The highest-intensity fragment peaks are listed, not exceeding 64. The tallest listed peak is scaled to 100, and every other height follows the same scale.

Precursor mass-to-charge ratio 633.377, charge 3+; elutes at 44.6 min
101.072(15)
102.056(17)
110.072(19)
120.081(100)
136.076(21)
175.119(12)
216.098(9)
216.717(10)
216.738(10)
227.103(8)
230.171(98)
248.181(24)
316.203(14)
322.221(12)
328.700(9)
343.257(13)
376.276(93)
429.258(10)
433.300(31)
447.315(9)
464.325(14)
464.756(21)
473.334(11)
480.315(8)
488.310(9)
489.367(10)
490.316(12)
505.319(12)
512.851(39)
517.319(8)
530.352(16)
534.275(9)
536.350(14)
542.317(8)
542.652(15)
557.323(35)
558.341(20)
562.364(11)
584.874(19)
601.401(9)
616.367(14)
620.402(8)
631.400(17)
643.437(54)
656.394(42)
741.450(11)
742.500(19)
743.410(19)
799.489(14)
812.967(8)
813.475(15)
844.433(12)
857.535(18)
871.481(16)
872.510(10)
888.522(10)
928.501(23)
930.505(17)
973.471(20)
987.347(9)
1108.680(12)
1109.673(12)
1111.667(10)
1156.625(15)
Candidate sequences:
  (+229.16)-AQQVSQGLDVLT(-18.01)AK(+229.16) (90%)
Modifications: a TMT 6/10/11-plex tag on the N-terminus, dehydration on T12 and a TMT 6/10/11-plex tag on K14
Molecular formula: C78[13C]8H146N20[15N]2O25
Matched intensity: 41%
Cleavages seen: 12 of 13
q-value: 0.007
Protein match: Vinculin (Vcl, P85972)
Taxon: Rattus norvegicus
Order not shown by the fragments: A1-Q2
Annotation: [(101.07, "Q immonium"), (230.17, "cleaved tag"), (322.22, "y4++"), (376.28, "y1"), (429.26, "b2"), (447.32, "y2"), (505.32, "y8-H2O++"), (530.35, "y3"), (557.32, "b3"), (643.44, "y4"), (656.39, "b4"), (742.50, "y5"), (743.41, "b5"), (857.54, "y6"), (871.48, "b6"), (928.50, "b7"), (1156.63, "b9")]

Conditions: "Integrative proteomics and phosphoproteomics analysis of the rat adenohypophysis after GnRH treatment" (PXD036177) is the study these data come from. Sample organism: Rattus norvegicus. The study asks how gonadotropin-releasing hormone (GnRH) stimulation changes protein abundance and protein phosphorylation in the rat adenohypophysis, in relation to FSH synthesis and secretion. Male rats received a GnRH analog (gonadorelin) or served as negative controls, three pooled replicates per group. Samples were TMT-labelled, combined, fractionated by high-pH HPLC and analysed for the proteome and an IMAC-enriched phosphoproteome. The sample: material: adenohypophysis; multiplexed conditions: negative control and GnRH (gonadorelin) treated. The digesting enzyme was trypsin. Peptides were fragmented with HCD and the spectra were recorded on Q Exactive HF.